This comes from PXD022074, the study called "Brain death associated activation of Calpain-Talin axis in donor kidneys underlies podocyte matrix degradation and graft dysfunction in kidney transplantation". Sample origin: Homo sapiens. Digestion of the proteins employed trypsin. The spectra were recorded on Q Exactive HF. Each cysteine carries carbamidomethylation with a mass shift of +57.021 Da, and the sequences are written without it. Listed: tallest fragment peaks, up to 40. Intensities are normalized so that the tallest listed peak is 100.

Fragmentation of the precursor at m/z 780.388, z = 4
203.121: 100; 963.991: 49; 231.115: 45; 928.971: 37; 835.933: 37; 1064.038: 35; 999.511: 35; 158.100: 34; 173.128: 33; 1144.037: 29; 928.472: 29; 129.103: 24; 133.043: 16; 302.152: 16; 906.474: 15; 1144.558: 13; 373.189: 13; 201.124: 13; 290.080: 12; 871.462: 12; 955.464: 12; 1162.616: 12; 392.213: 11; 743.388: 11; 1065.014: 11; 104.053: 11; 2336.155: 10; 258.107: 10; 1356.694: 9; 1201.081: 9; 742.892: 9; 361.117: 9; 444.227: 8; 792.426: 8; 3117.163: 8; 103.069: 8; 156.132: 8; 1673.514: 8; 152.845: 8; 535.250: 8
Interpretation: MVAAATSSLCEAANASVQGHASEEKLISSAK
Estimated confidence: secure, 99%
Other contenders: n/a
Formula: C128H216N38O48S2; Share of listed intensity explained: 75%; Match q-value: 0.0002; Taxon: Homo sapiens; Precursor neutral mass: 3117.523 Da; Order not shown by the fragments: M1-V2, T6-L9, G19-H20, A21-I27, S28-K31
Ion assignments:
- imm(M), 104.05
- y1-H2O+, 129.10
- imm(C(cam)), 133.04
- y2-NH3+, 201.12
- a2+, 203.12
- b2+, 231.12
- int(CE), 290.08
- b3+, 302.15
- int(CEA), 361.12
- b4+, 373.19
- y4+, 392.21
- b5+, 444.23
- y14++, 742.89
- y14++ M+1, 743.39
- y15++, 792.43
- y16++, 835.93
- y17++, 871.46
- y18++, 928.47
- y18++ M+1, 928.97
- y19++, 963.99
- y20++, 999.51
- y21++, 1064.04
- y22++, 1144.04
- y11+, 1162.62
- y13+, 1356.69